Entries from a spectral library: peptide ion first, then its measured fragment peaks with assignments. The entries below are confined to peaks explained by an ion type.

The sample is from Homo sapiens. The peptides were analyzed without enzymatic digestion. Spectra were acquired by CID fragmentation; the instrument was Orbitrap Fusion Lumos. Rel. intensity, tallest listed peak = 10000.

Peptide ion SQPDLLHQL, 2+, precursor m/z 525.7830
198.087 122 [b2-H2O]
199.071 124 [b2-NH3]
216.097 2328 [b2]
397.218 436 [y3]
418.236 1295 [y7 2+]
460.234 136 [b8 2+]
510.303 240 [y4]
541.261 143 [b5]
623.384 135 [y5]
654.346 263 [b6]
835.466 10000 [y7]
Match confidence: 99%